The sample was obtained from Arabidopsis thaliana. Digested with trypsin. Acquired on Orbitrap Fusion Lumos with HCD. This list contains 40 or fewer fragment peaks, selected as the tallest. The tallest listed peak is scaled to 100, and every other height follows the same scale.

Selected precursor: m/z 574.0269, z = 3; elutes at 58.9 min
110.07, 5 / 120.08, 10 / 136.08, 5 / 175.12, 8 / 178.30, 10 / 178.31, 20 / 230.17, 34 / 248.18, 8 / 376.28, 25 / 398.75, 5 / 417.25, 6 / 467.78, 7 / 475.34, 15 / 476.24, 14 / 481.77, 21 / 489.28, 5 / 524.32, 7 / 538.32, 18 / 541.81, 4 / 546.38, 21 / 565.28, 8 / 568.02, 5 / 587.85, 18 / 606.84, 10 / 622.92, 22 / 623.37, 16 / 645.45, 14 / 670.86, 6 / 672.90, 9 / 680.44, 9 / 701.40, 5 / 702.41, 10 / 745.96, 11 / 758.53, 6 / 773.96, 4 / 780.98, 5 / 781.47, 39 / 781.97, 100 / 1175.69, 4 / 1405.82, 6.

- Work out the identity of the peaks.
  y1 +K[TMT6plex] = 376.28, y2 +V = 475.34, y3 +A = 546.38, y4 +V = 645.45, y5 +I = 758.53, y7++ +K[TMT6plex]E = 622.92, y8++ +D = 680.44, b2 +[TMT6plex]-MD = 476.24, b3++ +K[TMT6plex] = 417.25, b4++ +E = 481.77, b5++ +I = 538.32, b6++ +V = 587.85, b7++ +A = 623.37, b8++ +V = 672.90, prec-H2O+++ = 568.02, tag ion = 230.17

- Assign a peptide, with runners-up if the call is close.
  [TMT6plex]-MDK[TMT6plex]EIVAVK[TMT6plex], 0.99

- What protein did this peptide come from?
  (thale cress) hypothetical protein (AT9943_LOCUS17379, A0A7G2F5K2), residues 505 to 513; it is shared, with other genes numbering 7.

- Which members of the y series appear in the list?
  y1, y2, y3, y4, y5, y7 and y8.

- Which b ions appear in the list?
  b2, b3, b4, b5, b6, b7 and b8.